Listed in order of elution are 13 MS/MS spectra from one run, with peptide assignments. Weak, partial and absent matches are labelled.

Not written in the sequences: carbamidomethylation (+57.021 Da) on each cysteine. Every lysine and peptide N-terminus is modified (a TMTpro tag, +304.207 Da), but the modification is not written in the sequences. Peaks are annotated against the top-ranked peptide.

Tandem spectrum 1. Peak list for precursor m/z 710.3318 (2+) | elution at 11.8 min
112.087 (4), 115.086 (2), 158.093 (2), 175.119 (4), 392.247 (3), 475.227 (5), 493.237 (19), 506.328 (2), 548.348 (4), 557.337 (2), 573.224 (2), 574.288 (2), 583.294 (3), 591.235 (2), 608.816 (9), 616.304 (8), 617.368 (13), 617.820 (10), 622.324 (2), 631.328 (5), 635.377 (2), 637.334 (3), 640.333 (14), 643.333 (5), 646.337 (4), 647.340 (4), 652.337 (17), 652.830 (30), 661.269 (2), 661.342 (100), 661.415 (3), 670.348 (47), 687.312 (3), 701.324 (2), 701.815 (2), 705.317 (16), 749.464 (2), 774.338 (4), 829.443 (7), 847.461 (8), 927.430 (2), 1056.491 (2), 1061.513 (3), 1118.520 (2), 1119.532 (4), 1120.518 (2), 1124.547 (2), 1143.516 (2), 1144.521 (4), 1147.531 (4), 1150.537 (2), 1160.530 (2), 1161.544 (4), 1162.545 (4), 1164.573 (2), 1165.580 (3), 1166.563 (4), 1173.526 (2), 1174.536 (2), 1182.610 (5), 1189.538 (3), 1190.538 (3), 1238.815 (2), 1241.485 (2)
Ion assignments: y1 +R = 175.12, y5 = 493.24, y7 +PD = 705.32, b1 +S = 392.25, b2 +R = 548.35, b5 +S(ph)PD = 927.43, y1-NH3 = 158.09, y5-H2O = 475.23, y6-NH3 = 591.24, y7-H2O = 687.31, y8-H3PO4 = 774.34, b3-H3PO4 = 617.37, b5-H3PO4 = 829.44, b9-H3PO4^2 = 574.29, p-H3PO4^2 = 661.34, p-H2O^2 = 701.32, p-NH3^2 = 701.82, imm(R-NH3) = 112.09
Candidates, best first:
  SRS(ph)PDSSGSR	almost certain
Modifications: phosphorylation on S3
Elemental formula: C46[13C]7H92N17[15N]2O24P
Precursor mass error: +1.0 ppm
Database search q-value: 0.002
Protein: Apoptotic chromatin condensation inducer in the nucleus (ACIN1, Q9UKV3)

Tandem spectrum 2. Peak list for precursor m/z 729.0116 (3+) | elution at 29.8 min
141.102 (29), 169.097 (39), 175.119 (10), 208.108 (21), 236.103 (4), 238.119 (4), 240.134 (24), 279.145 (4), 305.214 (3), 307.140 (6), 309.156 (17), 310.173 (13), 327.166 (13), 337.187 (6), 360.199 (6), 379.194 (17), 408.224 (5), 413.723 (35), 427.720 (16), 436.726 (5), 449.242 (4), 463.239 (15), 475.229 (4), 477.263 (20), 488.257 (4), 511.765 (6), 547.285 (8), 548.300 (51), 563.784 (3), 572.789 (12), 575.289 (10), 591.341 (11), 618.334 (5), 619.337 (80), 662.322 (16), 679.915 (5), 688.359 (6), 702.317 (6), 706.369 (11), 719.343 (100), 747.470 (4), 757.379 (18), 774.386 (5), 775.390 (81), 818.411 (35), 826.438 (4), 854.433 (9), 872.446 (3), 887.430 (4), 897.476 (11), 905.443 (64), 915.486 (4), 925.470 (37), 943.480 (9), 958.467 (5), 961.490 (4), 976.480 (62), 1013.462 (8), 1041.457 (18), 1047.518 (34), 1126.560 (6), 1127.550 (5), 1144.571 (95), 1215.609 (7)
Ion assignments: y1 +R = 175.12, y4 +GGA = 360.20, y5 +Q = 488.26, y6 +S = 575.29, y7 +S = 662.32, y8 +G = 719.34, y9 +V = 818.41, y10 +S = 905.44, y11 +A = 976.48, y12 +A = 1047.52, y13 +P = 1144.57, y13^2 = 572.79, y14 +A = 1215.61, b2 +GD = 477.26, b3 +A = 548.30, b4 +A = 619.34, b5 +S = 706.37, b8 +S(ph)PA = 1041.46, y6-H2O^2 = 279.15, y8-NH3 = 702.32, y10-H2O = 887.43, y11-H2O = 958.47, y13-H2O = 1126.56, y13-NH3 = 1127.55, y13-H2O^2 = 563.78, b5-H2O = 688.36, b6-H3PO4 = 775.39, b7-H3PO4 = 872.45, b8-H3PO4 = 943.48, a4 = 591.34, a8 = 1013.46, PA-CO internal = 141.10, PA internal = 169.10, APA internal = 240.13, PAAS internal = 327.17, PAPA internal = 337.19, PAPAA internal = 408.22, cleaved tag = 305.21
Candidates, best first:
  GDAASS(ph)PAPAASVGSSQGGAR	almost certain
Modifications: phosphorylation on S6
Elemental formula: C79[13C]7H143N26[15N]2O36P
Precursor mass error: -0.1 ppm
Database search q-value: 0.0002
Protein: Chromosome transmission fidelity protein 18 homolog (CHTF18, Q8WVB6)

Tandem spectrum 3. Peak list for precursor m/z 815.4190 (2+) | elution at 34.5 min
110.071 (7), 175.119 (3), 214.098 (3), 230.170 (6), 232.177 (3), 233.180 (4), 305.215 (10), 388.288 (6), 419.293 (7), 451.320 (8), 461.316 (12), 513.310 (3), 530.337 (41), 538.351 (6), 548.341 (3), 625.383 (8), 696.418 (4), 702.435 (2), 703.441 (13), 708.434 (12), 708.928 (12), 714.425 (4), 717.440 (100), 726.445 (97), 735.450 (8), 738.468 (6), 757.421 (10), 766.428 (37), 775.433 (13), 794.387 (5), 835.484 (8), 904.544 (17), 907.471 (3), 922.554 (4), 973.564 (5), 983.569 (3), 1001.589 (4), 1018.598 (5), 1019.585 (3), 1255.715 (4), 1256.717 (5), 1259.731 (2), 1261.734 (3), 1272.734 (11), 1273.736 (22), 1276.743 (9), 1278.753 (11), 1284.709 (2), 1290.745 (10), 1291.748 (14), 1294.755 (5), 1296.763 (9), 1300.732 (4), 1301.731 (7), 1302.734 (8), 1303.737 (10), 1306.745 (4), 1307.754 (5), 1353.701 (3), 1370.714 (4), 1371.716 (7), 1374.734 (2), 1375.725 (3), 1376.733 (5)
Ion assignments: y1 +K = 451.32, y2 +S = 538.35, y3 +S = 625.38, y4 +L = 738.47, b1 +R = 461.32, y6-H3PO4 = 904.54, b2-H3PO4 = 530.34, b4-H3PO4 = 794.39, b5-H3PO4 = 907.47, p-H3PO4^2 = 766.43, cleaved tag = 305.22
Candidates, best first:
  RS(ph)PS(ph)LSSK	almost certain
Modifications: phosphorylation on S2 and phosphorylation on S4
Elemental formula: C51[13C]14H116N14[15N]4O25P2
Precursor mass error: +3.0 ppm
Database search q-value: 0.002
Protein: Serine/arginine repetitive matrix protein 1 (SRRM1, Q8IYB3)

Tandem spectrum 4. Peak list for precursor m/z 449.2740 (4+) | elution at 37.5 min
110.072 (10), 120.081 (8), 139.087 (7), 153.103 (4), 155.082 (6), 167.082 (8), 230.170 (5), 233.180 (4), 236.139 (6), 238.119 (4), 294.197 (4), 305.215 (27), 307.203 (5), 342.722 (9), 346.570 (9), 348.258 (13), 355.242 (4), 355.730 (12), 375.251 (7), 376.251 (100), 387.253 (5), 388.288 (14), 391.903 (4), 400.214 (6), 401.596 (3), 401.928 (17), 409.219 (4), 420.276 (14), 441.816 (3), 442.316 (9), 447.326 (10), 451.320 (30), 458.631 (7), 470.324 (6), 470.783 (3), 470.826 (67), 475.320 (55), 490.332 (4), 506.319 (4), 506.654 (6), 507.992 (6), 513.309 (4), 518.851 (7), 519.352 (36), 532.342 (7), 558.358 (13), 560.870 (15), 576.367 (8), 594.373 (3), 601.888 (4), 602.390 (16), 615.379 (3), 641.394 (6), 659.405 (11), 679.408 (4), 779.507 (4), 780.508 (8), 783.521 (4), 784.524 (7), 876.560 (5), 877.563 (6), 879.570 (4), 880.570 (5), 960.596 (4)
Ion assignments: y1 +K = 451.32, y2^2 +K = 442.32, y3^2 +G = 470.83, y4^2 +P = 519.35, y4^3 = 346.57, b1 +A = 376.25, b2 +V = 475.32, b3 +T = 576.37, y5-H3PO4^2 = 560.87, b3-H2O = 558.36, b4-H3PO4 = 659.41, a1 = 348.26, a2 = 447.33, PG internal = 155.08, GK internal = 490.33, cleaved tag = 305.22
Candidates, best first:
  AVTT(ph)PGKK	almost certain
Modifications: phosphorylation on T4
Elemental formula: C59[13C]21H140N13[15N]6O23P
Precursor mass error: +2.0 ppm
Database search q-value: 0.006
Protein: Nucleolin (NCL, P19338)

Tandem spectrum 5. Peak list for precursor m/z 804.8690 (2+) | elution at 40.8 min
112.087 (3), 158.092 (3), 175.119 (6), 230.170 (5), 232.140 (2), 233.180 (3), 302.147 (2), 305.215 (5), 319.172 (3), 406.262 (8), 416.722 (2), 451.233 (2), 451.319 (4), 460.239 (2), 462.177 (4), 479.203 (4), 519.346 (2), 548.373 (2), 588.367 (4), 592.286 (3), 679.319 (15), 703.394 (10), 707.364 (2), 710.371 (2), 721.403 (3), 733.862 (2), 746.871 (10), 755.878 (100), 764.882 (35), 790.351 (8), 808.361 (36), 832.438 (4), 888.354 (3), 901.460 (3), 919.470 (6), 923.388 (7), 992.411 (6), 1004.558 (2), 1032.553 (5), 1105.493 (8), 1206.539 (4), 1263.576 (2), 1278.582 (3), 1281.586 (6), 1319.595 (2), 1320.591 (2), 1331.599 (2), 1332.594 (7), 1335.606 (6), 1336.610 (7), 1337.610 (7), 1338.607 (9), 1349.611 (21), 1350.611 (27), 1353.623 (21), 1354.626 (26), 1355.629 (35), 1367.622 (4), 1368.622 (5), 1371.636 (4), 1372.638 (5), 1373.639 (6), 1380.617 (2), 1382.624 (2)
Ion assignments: y1 +R = 175.12, y2 +G = 232.14, y3 +S = 319.17, y4 +C = 479.20, y5 +L = 592.29, y6 +S = 679.32, y7 +E = 808.36, y8 +D = 923.39, b1 +T = 406.26, b2 +L = 519.35, y1-NH3 = 158.09, y3-NH3 = 302.15, y4-NH3 = 462.18, y7-H2O = 790.35, y9-H3PO4 = 992.41, y10-H3PO4 = 1105.49, b3-H3PO4 = 588.37, b4-H3PO4 = 703.39, b5-H3PO4 = 832.44, b6-H3PO4 = 919.47, b7-H3PO4 = 1032.55, p-H3PO4^2 = 755.88, imm(R-NH3) = 112.09, cleaved tag = 305.22
Candidates, best first:
  TLS(ph)DESLCSGR	almost certain
Modifications: phosphorylation on S3
Elemental formula: C55[13C]7H107N16[15N]2O27PS
Precursor mass error: +3.0 ppm
Protein: Signal-induced proliferation-associated 1-like protein 3 (SIPA1L3, O60292)

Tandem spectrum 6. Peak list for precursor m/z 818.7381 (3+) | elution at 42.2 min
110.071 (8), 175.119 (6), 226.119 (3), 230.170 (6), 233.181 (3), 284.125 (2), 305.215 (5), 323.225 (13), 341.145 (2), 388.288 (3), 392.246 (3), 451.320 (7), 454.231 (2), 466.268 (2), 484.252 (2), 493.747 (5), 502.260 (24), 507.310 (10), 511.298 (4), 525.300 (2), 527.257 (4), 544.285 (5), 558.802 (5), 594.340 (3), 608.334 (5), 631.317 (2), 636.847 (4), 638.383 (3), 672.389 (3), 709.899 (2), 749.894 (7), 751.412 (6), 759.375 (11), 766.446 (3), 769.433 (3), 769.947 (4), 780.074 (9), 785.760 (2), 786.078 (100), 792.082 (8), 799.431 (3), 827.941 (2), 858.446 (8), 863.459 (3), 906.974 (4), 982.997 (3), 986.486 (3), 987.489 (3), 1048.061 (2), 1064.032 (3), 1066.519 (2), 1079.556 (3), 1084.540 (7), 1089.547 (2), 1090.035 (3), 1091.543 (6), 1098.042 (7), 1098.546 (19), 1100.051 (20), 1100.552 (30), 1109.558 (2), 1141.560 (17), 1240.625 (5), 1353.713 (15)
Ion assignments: y1 +R = 175.12, y5 = 544.29, y6 +S = 631.32, y8 +GA = 759.38, y9 +V = 858.45, y10 +E = 987.49, y11 +P = 1084.54, y12 +G = 1141.56, y13 +V = 1240.63, y14 +L = 1353.71, b1 +S = 392.25, y5-NH3 = 527.26, y11-H2O = 1066.52, y20-H3PO4^2 = 983.00, b7-H3PO4^2 = 502.26, b8-H3PO4^2 = 558.80, b9-H3PO4^2 = 608.33, b10-H3PO4^2 = 636.85, b12-H3PO4^2 = 749.89, b13-H3PO4^2 = 799.43, b14-H3PO4^2 = 827.94, b15-H3PO4^2 = 863.46, b16-H3PO4^2 = 906.97, p-H3PO4^3 = 786.08, PQ internal = 226.12, GPE internal = 284.13, PEVGA internal = 454.23, cleaved tag = 305.22
Candidates, best first:
  SAAS(ph)REDLVGPEVGASPQSGR	highly likely
  S(ph)AASREDLVGPEVGASPQSGR	less likely
The fragments leave the site open.
Modifications: phosphorylation on S4
Elemental formula: C92[13C]7H166N29[15N]2O39P
Precursor mass error: +2.1 ppm
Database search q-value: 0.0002
Protein: Ras-specific guanine nucleotide-releasing factor RalGPS2 (RALGPS2, Q86X27)

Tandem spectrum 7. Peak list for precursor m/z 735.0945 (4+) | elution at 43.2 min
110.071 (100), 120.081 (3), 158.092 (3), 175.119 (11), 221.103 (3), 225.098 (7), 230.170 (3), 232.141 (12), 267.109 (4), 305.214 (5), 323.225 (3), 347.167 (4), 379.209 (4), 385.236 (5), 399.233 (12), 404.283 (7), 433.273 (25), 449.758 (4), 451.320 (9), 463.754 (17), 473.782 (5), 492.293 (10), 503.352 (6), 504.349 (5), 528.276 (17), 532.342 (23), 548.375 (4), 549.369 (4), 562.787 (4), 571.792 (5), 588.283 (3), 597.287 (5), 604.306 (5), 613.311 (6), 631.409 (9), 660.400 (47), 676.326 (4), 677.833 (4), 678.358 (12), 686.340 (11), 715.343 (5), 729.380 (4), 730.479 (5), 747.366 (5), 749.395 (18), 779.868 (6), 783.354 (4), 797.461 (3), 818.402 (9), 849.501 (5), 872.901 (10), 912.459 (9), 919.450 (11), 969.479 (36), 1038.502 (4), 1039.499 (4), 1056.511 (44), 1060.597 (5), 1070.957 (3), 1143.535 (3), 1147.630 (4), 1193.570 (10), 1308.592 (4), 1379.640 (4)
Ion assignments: y1 +R = 175.12, y3 +GF = 379.21, y4 +L = 492.29, y6 +GE = 678.36, y7 +A = 749.40, y8 +Y = 912.46, y9 +G = 969.48, y10 +S = 1056.51, y11 +H = 1193.57, y11^2 = 597.29, y12 +D = 1308.59, y13 +A = 1379.64, y15^2 +GE = 783.35, y20^2 = 1070.96, b1 +Q = 433.27, b2 +V = 532.34, b3 +Q = 660.40, b4 +H = 797.46, b4^2 = 399.23, b5^2 +E = 463.75, b6^2 +E = 528.28, b7^2 +S = 571.79, b10^2 +TEG = 715.34, b11^2 +E = 779.87, b13^2 +AD = 872.90, y1-NH3 = 158.09, y5-NH3 = 604.31, y11-H2O^2 = 588.28, b7-H2O^2 = 562.79, b8-H2O^2 = 613.31, b9-H2O^2 = 677.83, a2 = 504.35, HS internal = 225.10, HE internal = 267.11, imm(H) = 110.07, imm(F) = 120.08, cleaved tag = 305.21
Candidates, best first:
  QVQHEESTEGEADHSGYAGELGFR	almost certain
Modifications: only the fixed ones
Elemental formula: C118[13C]7H186N34[15N]2O46
Precursor mass error: -0.3 ppm
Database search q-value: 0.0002
Protein: Ubiquitin recognition factor in ER-associated degradation protein 1 (UFD1, Q92890)

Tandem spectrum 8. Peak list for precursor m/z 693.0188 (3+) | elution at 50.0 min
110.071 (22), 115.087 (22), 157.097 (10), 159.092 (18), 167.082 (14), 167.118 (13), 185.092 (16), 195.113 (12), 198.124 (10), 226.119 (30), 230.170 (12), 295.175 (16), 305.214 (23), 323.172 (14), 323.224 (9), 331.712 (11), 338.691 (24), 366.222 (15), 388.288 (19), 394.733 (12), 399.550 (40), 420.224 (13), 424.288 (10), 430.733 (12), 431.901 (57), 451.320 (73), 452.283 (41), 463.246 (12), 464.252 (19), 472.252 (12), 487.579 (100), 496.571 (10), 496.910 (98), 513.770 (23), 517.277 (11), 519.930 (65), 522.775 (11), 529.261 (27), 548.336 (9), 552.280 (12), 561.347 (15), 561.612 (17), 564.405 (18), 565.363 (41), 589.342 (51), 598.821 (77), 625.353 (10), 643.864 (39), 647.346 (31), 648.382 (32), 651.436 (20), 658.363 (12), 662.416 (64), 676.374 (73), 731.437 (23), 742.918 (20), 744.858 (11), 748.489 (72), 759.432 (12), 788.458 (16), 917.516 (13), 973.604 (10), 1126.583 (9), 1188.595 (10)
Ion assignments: y1 +K = 451.32, y2 +N = 565.36, y3 +P = 662.42, y3^2 = 331.71, y10^2 = 744.86, y10^3 = 496.91, b1 +F = 452.28, b2 +H = 589.34, b2^2 = 295.18, b3 +S = 676.37, b3^2 = 338.69, b5^2 +PS = 430.73, y2-NH3 = 548.34, y4-H3PO4 = 731.44, y4-H3PO4^2 = 366.22, y5-H3PO4 = 917.52, b3-H2O = 658.36, b6-H2O^2 = 472.25, b7-H2O^2 = 522.78, a1 = 424.29, a2 = 561.35, a3 = 648.38, imm(H) = 110.07, imm(W) = 159.09, cleaved tag = 305.21
Candidates, best first:
  FHSPSTTWS(ph)PNK	highly likely
  FHSPST(ph)TWSPNK	less likely
The fragments leave the site open.
Modifications: phosphorylation on S9
Elemental formula: C79[13C]14H140N19[15N]4O28P
Precursor mass error: +0.9 ppm
Protein: Protein SCAF11 (SCAF11, Q99590)

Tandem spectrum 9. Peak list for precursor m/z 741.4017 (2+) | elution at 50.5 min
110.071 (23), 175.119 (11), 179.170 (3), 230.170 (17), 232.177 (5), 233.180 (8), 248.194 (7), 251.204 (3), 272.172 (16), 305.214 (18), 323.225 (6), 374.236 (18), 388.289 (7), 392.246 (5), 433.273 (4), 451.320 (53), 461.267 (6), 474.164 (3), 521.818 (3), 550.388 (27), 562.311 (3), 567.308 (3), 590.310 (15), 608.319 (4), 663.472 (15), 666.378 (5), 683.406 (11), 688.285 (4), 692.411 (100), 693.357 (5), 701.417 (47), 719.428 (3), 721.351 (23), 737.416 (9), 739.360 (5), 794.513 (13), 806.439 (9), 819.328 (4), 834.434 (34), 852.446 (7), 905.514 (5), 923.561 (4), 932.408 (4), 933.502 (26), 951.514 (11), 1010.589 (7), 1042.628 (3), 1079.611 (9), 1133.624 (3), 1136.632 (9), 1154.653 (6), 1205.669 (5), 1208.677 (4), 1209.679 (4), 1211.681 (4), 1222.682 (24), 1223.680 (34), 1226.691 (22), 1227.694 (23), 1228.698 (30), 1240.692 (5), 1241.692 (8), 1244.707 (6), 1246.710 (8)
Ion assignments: y1 +K = 451.32, y2 +V = 550.39, y3 +L = 663.47, y4 +M = 794.51, y5 +E = 923.56, y6 +S = 1010.59, b3 +S(ph)SE = 688.29, b4 +M = 819.33, b5 +L = 932.41, b2-H3PO4 = 461.27, b3-H3PO4 = 590.31, b4-H3PO4 = 721.35, b5-H3PO4 = 834.43, b6-H3PO4 = 933.50, p-H3PO4^2 = 692.41, cleaved tag = 305.21
Candidates, best first:
  S(ph)SEMLVK	more likely than not
  SS(ph)EMLVK	less likely
The fragments leave the site open.
Protein: Kinesin light chain 2 (KLC2, Q9H0B6)

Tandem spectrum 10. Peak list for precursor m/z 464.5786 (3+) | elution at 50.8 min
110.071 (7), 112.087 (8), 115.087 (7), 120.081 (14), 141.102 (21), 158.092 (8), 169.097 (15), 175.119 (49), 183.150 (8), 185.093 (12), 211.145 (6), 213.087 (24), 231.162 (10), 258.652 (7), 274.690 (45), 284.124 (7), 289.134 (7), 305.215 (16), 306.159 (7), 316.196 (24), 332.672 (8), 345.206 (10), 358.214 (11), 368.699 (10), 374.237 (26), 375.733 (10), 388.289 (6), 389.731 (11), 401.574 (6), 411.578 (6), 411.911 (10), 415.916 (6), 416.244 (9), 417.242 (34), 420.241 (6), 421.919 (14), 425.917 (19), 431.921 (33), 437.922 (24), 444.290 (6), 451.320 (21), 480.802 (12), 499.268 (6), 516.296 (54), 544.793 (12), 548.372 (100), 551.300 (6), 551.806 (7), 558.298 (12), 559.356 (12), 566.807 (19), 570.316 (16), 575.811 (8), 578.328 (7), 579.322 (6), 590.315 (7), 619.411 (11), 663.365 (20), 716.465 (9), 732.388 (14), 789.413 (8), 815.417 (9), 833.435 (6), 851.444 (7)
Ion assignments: y1 +R = 175.12, y2 +M = 306.16, y4 +PL = 516.30, y4^2 = 258.65, y5 +F = 663.37, b1^2 +R = 231.16, y1-NH3 = 158.09, y2-NH3 = 289.13, y4-NH3 = 499.27, y6-H3PO4 = 732.39, y7-H3PO4 = 833.44, b3-H3PO4^2 = 316.20, b4-H3PO4^2 = 389.73, p-H3PO4^3 = 431.92, FPL internal = 358.21, imm(R-NH3) = 112.09, imm(F) = 120.08, cleaved tag = 305.22
Candidates, best first:
  RTS(ph)FPLMR	highly likely
  RT(ph)SFPLMR	less likely
The fragments leave the site open.
Modifications: phosphorylation on S3
Elemental formula: C52[13C]7H100N15[15N]2O17PS
Precursor mass error: +1.6 ppm
Protein: SUN domain-containing ossification factor (SUCO, Q9UBS9)

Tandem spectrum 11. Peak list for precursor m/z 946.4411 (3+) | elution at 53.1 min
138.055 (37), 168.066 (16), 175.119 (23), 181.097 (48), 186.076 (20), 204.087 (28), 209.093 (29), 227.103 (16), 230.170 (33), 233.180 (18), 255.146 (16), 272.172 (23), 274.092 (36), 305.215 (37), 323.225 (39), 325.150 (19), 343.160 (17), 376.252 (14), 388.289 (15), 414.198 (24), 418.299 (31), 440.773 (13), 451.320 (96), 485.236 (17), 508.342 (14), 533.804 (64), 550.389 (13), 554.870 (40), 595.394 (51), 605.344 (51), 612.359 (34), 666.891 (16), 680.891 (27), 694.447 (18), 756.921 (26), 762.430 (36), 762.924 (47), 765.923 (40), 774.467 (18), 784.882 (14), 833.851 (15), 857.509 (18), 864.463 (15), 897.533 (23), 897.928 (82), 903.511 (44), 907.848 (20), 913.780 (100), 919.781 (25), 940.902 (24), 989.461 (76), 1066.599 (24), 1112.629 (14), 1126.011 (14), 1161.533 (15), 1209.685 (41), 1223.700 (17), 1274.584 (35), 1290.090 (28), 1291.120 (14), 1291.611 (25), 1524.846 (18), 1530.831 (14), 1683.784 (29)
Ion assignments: y1 +R = 175.12, y2 +P = 272.17, y5 +PLL = 595.39, y7^2 +RE = 440.77, y9 +GE = 1066.60, y9^2 = 533.80, y13^2 = 784.88, y15^2 +PE = 897.93, b1 +L = 418.30, b5 = 762.43, y2-NH3 = 255.15, y18-H3PO4^2 = 989.46, y21-H3PO4^2 = 1126.01, y22-H3PO4^2 = 1161.53, b21-H2O^2 = 1274.58, p-H3PO4^3 = 913.78, cleaved tag = 305.22
Candidates, best first:
  LASADGGS(ph)PEEEEDGEREPLLPR	highly likely
Modifications: phosphorylation on S8
Elemental formula: C109[13C]7H187N30[15N]2O48P
Precursor mass error: -2.6 ppm
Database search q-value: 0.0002
Protein: Phosphatidylinositol 4-kinase type 2-beta (PI4K2B, Q8TCG2)

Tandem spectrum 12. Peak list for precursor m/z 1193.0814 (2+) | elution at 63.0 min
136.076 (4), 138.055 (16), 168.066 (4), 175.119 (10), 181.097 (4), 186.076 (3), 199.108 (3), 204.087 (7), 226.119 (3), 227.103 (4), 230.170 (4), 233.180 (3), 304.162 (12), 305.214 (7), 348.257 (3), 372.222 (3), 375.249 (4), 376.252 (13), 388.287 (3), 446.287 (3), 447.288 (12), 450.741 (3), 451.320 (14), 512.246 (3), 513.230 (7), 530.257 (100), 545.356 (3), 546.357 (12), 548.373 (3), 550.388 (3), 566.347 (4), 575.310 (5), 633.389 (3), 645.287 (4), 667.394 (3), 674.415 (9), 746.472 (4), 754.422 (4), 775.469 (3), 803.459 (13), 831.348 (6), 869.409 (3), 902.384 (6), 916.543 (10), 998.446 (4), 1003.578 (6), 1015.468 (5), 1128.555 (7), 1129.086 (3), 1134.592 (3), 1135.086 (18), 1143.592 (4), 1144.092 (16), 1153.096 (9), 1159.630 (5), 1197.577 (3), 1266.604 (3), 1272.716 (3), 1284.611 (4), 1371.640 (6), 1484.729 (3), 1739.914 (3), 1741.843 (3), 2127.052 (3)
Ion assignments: y1 +R = 175.12, y2 +E = 304.16, y4 +PE = 530.26, y5 +D = 645.29, y7 +GE = 831.35, y8 +A = 902.38, y9 +L = 1015.47, y10 +I = 1128.56, b1 +A = 376.25, b2 +A = 447.29, b3 +V = 546.36, b4 +Q = 674.42, b5 +E = 803.46, b6 +L = 916.54, b7 +S = 1003.58, y4-H2O = 512.25, y4-NH3 = 513.23, y9-NH3 = 998.45, y11-H3PO4 = 1197.58, y12-H3PO4 = 1284.61, y13-H3PO4 = 1371.64, y14-H3PO4 = 1484.73, b9-H3PO4 = 1159.63, b10-H3PO4 = 1272.72, a1 = 348.26, a5 = 775.47, p-H3PO4^2 = 1144.09, PE-CO internal = 199.11, PE internal = 227.10, cleaved tag = 305.21
Candidates, best first:
  AAVQELSSS(ph)ILAGEDPEER	highly likely
  AAVQELSS(ph)SILAGEDPEER	less likely
The fragments leave the site open.
Modifications: phosphorylation on S9
Elemental formula: C91[13C]7H163N24[15N]2O40P
Precursor mass error: +2.1 ppm
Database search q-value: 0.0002
Protein: Presenilin-1 (PSEN1, P49768)

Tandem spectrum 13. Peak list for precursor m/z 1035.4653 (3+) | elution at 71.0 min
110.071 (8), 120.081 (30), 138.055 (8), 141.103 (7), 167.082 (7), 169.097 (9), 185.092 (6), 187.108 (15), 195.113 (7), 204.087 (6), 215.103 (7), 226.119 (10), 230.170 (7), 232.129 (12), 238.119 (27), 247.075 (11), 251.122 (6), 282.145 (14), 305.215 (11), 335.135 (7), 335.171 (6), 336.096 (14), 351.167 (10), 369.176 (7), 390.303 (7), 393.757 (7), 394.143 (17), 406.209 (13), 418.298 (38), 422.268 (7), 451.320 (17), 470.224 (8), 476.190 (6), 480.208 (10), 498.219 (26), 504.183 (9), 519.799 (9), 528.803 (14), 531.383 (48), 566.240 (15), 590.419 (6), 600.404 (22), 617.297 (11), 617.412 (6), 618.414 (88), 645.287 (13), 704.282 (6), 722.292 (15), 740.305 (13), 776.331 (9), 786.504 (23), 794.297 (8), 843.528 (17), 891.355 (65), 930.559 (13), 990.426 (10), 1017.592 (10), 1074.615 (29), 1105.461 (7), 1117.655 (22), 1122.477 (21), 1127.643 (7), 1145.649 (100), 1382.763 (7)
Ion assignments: y2 +VN = 232.13, y10 = 1122.48, b1 +L = 418.30, b2 +L = 531.38, b3 +S = 618.41, b5 +PA = 786.50, b6 +G = 843.53, b7 +S = 930.56, b8 +S = 1017.59, b9 +G = 1074.62, b10 +A = 1145.65, y2-NH3 = 215.10, y10-NH3 = 1105.46, b3-H2O = 600.40, b10-H2O = 1127.64, b13-H3PO4 = 1382.76, a1 = 390.30, a3 = 590.42, a10 = 1117.66, PA-CO internal = 141.10, SP-H2O internal = 167.08, PA internal = 169.10, SP internal = 185.09, PP internal = 195.11, PAG internal = 226.12, MD internal = 247.08, SPP internal = 282.15, PAS(ph) internal = 336.10, SSPP internal = 369.18, FMD internal = 394.14, PPSSE internal = 498.22, PAS(ph)PA internal = 504.18, PPSSEF internal = 645.29, imm(F) = 120.08, cleaved tag = 305.22
Candidates, best first:
  LLSPAGSSGAPAS(ph)PACSSPPSSEFMDVN	about even
  LLSPAGSSGAPASPACSS(ph)PPSSEFMDVN	less likely
  LLSPAGSSGAPASPACS(ph)SPPSSEFMDVN	less likely
The fragments leave the site open.
Protein: Ubiquitin carboxyl-terminal hydrolase 11 (USP11, P51784)

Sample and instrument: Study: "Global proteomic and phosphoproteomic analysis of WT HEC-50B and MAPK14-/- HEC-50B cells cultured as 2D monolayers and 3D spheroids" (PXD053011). The sample analysed here came from Homo sapiens. The study asks how 3D spheroid culture, which mimics malignant peritoneal effusion, changes the proteome and phosphoproteome of high grade endometrial carcinoma cells, and whether the kinase MAPK14 (p38a) is needed for these changes. Wild type and MAPK14 knockout HEC-50B cells were grown as 2D monolayers or 3D spheroids for 12 days in biological triplicate, then TMTpro 16plex labelled and pooled. These runs are the phosphopeptide-enriched fractions of the pooled plex. Experimental condition: strain: HEC-50B; material: cells; time: 12 days culture; extract: phosphopeptides (Fe-NTA enrichment); mixed conditions: wild type and MAPK14 knockout, 2D monolayer and 3D spheroid; fraction: 4. The protein sample was treated with trypsin for digestion. Which instrument and fragmentation? Orbitrap Exploris 480 and HCD.